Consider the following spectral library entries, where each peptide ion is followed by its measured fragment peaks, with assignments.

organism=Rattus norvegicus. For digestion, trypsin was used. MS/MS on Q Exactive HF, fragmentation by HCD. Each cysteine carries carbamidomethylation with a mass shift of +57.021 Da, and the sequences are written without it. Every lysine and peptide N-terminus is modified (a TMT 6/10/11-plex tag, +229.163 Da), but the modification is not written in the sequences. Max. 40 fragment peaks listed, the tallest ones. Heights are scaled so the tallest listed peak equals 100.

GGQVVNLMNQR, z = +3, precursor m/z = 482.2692
{110.072, 44};
{120.081, 12};
{133.043, 8};
{136.076, 40};
{175.119, 26} "y1";
{183.056, 16};
{200.139, 8};
{217.256, 9};
{227.139, 8};
{230.170, 34} "tag ion";
{248.181, 24};
{309.185, 7};
{312.178, 40};
{361.242, 8};
{376.276, 47};
{400.195, 8} "y3-NH3";
{417.221, 21} "y3";
{426.292, 7};
{433.298, 38};
{444.278, 12} "a3";
{463.307, 16};
{471.322, 8};
{472.272, 100} "b3";
{513.335, 14};
{543.345, 22} "a4";
{548.262, 34} "y4";
{571.341, 92} "b4";
{574.273, 17};
{586.342, 10};
{586.865, 6};
{625.315, 7};
{643.362, 26};
{661.345, 17} "y5";
{670.409, 12} "b5";
{728.449, 7};
{737.338, 18};
{756.450, 8};
{758.356, 13} "y6-NH3";
{775.389, 60} "y6";
{784.453, 15} "b6"
Chance of being right: 99%

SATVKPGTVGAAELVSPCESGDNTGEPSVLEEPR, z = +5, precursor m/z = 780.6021
{102.056, 11} "imm(E)";
{136.076, 15};
{156.077, 7};
{185.092, 7} "int(SP)";
{230.171, 9} "tag ion";
{272.172, 26} "y2";
{375.726, 7};
{376.278, 15};
{387.133, 7} "int(PCE)";
{401.213, 8} "y3";
{463.752, 40} "y8++";
{473.313, 36} "b5++";
{484.232, 7};
{530.258, 13} "y4";
{643.342, 24} "y5";
{646.218, 6} "int(PCESGD)";
{650.409, 13} "b9++";
{666.331, 15};
{667.334, 60};
{678.918, 12} "b10++";
{691.393, 8};
{694.360, 8};
{709.420, 10};
{714.438, 23} "b11++";
{742.409, 10} "y6";
{749.447, 20};
{749.956, 25} "b12++";
{750.449, 34};
{752.443, 16};
{762.449, 11};
{813.984, 8};
{814.477, 100} "b13++";
{829.443, 12} "y7";
{871.018, 63} "b14++";
{920.554, 31} "b15++";
{926.495, 70} "y8";
{964.067, 24} "b16++";
{986.937, 11} "y18++";
{1047.359, 8};
{1112.554, 11} "y10"
Chance of being right: 99%